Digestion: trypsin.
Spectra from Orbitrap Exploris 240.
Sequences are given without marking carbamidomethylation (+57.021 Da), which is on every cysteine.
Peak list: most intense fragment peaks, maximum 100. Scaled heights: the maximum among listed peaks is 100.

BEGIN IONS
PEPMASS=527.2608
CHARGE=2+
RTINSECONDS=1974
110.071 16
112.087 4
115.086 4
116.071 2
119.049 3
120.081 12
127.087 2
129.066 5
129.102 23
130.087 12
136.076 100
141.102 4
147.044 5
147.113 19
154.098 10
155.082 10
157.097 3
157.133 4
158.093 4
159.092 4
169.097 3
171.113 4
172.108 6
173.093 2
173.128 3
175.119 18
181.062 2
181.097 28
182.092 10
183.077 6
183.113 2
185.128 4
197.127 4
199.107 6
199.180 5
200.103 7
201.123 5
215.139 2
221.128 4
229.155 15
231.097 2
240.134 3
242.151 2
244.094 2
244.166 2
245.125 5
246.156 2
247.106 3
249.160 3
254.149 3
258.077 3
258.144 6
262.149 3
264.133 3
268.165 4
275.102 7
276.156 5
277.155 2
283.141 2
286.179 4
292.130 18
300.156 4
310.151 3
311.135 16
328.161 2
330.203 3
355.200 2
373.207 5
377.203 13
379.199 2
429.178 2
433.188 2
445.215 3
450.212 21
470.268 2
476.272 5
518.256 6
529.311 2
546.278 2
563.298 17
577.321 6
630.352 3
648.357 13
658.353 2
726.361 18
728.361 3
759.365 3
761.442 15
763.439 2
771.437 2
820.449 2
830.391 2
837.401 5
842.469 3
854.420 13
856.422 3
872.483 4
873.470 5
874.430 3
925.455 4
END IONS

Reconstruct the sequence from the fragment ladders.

The 2+ precursor at m/z 527.2608 corresponds to a neutral mass of 1052.507 Da.

Beginning at water plus a proton (19.018), read the y ions from the C-terminus:
y1 175.119: +156.101 = R
y2 262.149: +87.030 = S
y4 450.212: +188.063 = a gap that may be G + M, or S + T (this step gives no order)
y5 563.298: +113.086 = L/I
y6 726.361: +163.063 = Y
y7 854.420: +128.059 = Q
y8 925.455: +71.035 = A
Taking the last y ion from MH+ leaves 128.06 = Q

b ladder as read from the N-terminus, with a proton (1.007) as the base:
b2 200.103: +199.096 = a gap that may be A + Q (this step gives no order)
b3 328.161: +128.058 = Q

Together the steps give QAQYL(188.063 Da)SR, with each open stretch written as its mass. Leu and Ile weigh the same, so both are written L.

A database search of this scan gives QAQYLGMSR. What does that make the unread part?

GM accounts for the 188.063 gap (calc. 188.062).
Calculated mass 1052.507 Da; observed 1052.507 Da.

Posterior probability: 99%
What each peak is:
112.09 → immonium R-NH3
136.08 → immonium Y
158.09 → y1-NH3
172.11 → a2
175.12 → y1
182.09 → b2-H2O
183.08 → b2-NH3
200.10 → b2
245.13 → y2-NH3
262.15 → y2
310.15 → b3-H2O
311.14 → b3-NH3
328.16 → b3
433.19 → y4-NH3
450.21 → y4
518.26 → precursor-H2O^2
563.30 → y5
726.36 → y6
837.40 → y7-NH3
854.42 → y7
925.46 → y8
Probably mixed in: YQIATVTEK/2 at m/z 526.78, with y1 147.11, y2 276.16, b2 292.13, y3 377.20, y4 476.27, y5 577.32, y6 648.36, y7 761.44